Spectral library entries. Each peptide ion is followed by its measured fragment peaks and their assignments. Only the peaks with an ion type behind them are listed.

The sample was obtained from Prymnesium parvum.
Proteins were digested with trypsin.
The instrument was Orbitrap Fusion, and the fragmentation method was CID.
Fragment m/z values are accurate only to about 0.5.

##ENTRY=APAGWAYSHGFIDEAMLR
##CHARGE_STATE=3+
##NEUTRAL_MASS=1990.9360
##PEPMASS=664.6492
mass	relative abundance	Ion
240.15	13	b3
419.17	13	y3
455.22	15	a5
483.28	20	b5
490.26	22	y4
499.81	8	b10++
554.39	10	b6
573.34	37	b11++
619.27	34	y5
638.57	11	y11++
641.07	90	y17+++
687.29	12	b13++
719.87	19	y12++
734.40	54	y6
755.56	74	y13++
847.44	44	y7
876.94	65	y15++
912.45	100	y16++
961.42	9	y17++
994.68	7	y8
1051.60	34	y9
1052.42	8	y9 isotope
1145.54	11	b11
$$$$
Match confidence: 0.99

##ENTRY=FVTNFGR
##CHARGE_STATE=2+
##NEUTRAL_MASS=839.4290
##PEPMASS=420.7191
mass	relative abundance	Ion
219.21	49	a2
232.19	3	y2
247.16	40	b2
348.19	4	b3
379.21	4	y3
411.70	53	precursor-H2O++
462.21	2	b4
493.29	7	y4
594.36	100	y5
609.32	1	b5
693.40	2	y6
$$$$
Match confidence: 0.99

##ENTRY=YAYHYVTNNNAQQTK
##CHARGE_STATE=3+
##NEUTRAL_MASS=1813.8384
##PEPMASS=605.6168
mass	relative abundance	Ion
235.08	19	b2
248.20	17	y2
376.22	32	y3
402.25	29	y7++
459.70	18	y8++
504.31	100	y4
505.26	36	y4 isotope
509.84	27	y9++
575.30	96	y5
576.31	43	y5 isotope
621.25	32	b10++
656.28	19	b11++
689.36	33	y6
797.31	31	b6
803.42	25	y7
835.37	23	b14++
898.54	25	b7
$$$$
Match confidence: 0.99

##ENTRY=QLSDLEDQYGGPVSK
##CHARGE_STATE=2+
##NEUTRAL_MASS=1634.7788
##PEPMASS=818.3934
mass	relative abundance	Ion
234.17	7	y2
301.05	5	a3
409.20	9	y8-H2O++
427.21	20	b4-NH3
430.27	11	y4
487.28	16	y5
529.27	9	a5
544.19	24	y6
669.31	16	b6-NH3
686.47	6	b6
689.35	4	y7-H2O
697.95	5	y13++
707.45	32	y7
708.29	6	y7 isotope
784.34	7	b7-NH3
801.43	10	b7
809.41	100	precursor-H2O++
835.45	14	y8
912.52	4	b8-NH3
929.36	6	b8
933.42	5	y9-NH3
950.46	38	y9
951.58	7	y9 isotope
1075.45	18	b9-NH3
1076.59	9	b9-NH3 isotope
1079.56	41	y10
1080.55	12	y10 isotope
1092.58	5	b9
1192.61	11	y11
1307.56	6	y12
1394.64	22	y13
1395.51	19	y13 isotope
1402.70	6	b13
$$$$
Match confidence: 0.99

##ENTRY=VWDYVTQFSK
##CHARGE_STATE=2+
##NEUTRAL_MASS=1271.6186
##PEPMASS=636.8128
mass	relative abundance	Ion
234.16	4	y2
258.14	11	a2
286.24	33	b2
381.28	10	y3
401.19	18	b3
509.32	10	y4
536.29	6	a4
564.23	10	b4
587.29	10	y9++
610.36	32	y5
627.80	10	precursor-H2O++
663.33	12	b5
709.35	21	y6
746.32	3	b6-H2O
764.38	5	b6
872.47	29	y7
874.35	2	b7-H2O
892.56	4	b7
969.47	2	y8-H2O
987.47	100	y8
1039.54	4	b8
1126.57	4	b9
1173.48	3	y9
$$$$
Match confidence: 0.99